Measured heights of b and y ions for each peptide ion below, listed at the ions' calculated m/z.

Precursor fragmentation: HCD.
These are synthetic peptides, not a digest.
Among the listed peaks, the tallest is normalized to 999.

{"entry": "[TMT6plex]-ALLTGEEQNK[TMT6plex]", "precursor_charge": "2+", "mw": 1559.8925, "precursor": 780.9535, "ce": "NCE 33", "mz_array": [301.207,376.276,414.291,490.319,517.769,527.375,618.377,628.423,630.854,685.445,747.420,814.487,876.462,933.484,943.530,1034.532,1071.588,1147.616,1185.631,1260.700], "intensity_array": [899,360,999,270,10,689,260,320,10,80,200,200,70,320,140,390,80,250,70,150], "ann": ["b1","y1","b2","y2","y7²⁺","b3","y3","b4","y9²⁺","b5","y4","b6","y5","y6","b7","y7","b8","y8","b9","y9"]}

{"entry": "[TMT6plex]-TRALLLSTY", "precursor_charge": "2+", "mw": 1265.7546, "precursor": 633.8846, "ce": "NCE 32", "mz_array": [182.081,283.129,336.224,370.161,392.766,449.308,487.319,492.824,543.348,671.440,784.524,897.608,936.551,984.640,1085.688], "intensity_array": [450,589,90,100,390,639,50,849,999,100,500,669,50,500,150], "ann": ["y1","y2","b4²⁺","y3","b5²⁺","b6²⁺","b2","b7²⁺","b8²⁺","b4","b5","b6","y8","b7","b8"]}

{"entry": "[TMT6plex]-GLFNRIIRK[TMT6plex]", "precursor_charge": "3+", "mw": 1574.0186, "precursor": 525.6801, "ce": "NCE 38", "mz_array": [287.192,376.276,379.776,400.276,409.248,457.827,465.790,522.332,547.344,588.382,600.382,644.924,661.387,758.545,1043.656], "intensity_array": [60,999,60,110,170,70,30,70,90,100,480,50,40,50,30], "ann": ["b1","y1","y4²⁺","b2","b5²⁺","y5²⁺","b6²⁺","b7²⁺","b3","y7²⁺","b8²⁺","y8²⁺","b4","y4","b7"]}

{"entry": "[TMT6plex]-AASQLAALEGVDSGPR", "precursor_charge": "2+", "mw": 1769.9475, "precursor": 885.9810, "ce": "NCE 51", "mz_array": [175.119,272.172,301.207,329.193,372.244,416.225,459.276,531.252,587.335,687.342,700.419,771.456,842.493], "intensity_array": [340,140,999,200,599,829,509,20,779,50,270,180,70], "ann": ["y1","y2","b1","y3","b2","y4","b3","y5","b4","y7","b5","b6","b7"]}

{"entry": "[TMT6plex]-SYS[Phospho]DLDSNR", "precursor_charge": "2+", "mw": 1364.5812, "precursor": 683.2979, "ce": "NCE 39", "mz_array": [175.119,289.162,317.202,376.194,480.266,491.221,604.305,719.332,762.291], "intensity_array": [679,50,230,999,130,60,440,60,30], "ann": ["y1","y2","b1","y3","b2","y4","y5","y6","b4"]}

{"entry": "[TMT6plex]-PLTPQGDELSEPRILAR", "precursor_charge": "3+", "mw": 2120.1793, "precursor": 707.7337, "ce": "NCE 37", "mz_array": [175.119,246.156,314.716,327.223,359.240,363.243,440.307,472.324,527.822,541.355,592.343,678.367,725.478,766.466,790.923,823.488,825.438,841.447,854.521,938.514,941.553,1054.637,1067.557,1183.679,1355.728,1396.716,1580.839], "intensity_array": [679,80,40,50,120,729,659,200,130,999,260,40,230,100,190,40,40,40,20,260,30,20,130,40,30,30,60], "ann": ["y1","y2","y5²⁺","b1","y3","y6²⁺","b2","y4","y9²⁺","b3","y10²⁺","y12²⁺","y6","b5","y14²⁺","b6","b13²⁺","y15²⁺","y7","b7","y8","y9","b8","y10","y12","b11","y14"]}

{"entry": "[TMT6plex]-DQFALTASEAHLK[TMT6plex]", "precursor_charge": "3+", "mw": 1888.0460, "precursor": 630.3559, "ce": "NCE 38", "mz_array": [313.713,345.197,349.232,376.276,413.753,457.269,473.256,489.360,492.787,543.311,620.324,626.419,691.361,697.456,700.854,804.445,826.498,905.493,913.530,976.530,984.568,1063.562,1085.615,1192.605,1263.642], "intensity_array": [280,70,110,999,20,40,180,619,10,30,240,280,450,120,30,240,30,80,60,50,30,30,40,60,60], "ann": ["y3²⁺","b1","y4²⁺","y1","y5²⁺","y6²⁺","b2","y2","y7²⁺","y8²⁺","b3","y3","b4","y4","b11²⁺","b5","y5","b6","y6","b7","y7","b8","y8","b9","b10"]}

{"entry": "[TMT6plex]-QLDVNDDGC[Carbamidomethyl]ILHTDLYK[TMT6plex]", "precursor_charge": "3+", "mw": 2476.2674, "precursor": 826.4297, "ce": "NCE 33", "mz_array": [358.229,376.276,471.313,503.282,539.339,559.824,586.340,616.366,652.423,685.408,696.381,724.892,767.450,782.406,799.451,805.396,839.919,855.920,868.498,896.940,913.433,914.478,946.475,969.975,1003.988,1005.557,1029.505,1051.507,1060.530,1086.526,1118.641,1231.725,1246.557,1359.641,1448.777,1472.725], "intensity_array": [180,430,120,490,380,120,430,50,380,280,30,240,559,120,140,220,10,140,999,20,250,280,100,90,40,609,320,60,60,190,230,30,410,240,10,270], "ann": ["b1","y1","b2","y6²⁺","y2","y7²⁺","b3","y8²⁺","y3","b4","y9²⁺","y10²⁺","y4","y11²⁺","b5","b12²⁺","y12²⁺","b13²⁺","y5","y13²⁺","b14²⁺","b6","y14²⁺","b15²⁺","y15²⁺","y6","b7","b16²⁺","y16²⁺","b8","y7","y8","b9","b10","y10","b11"]}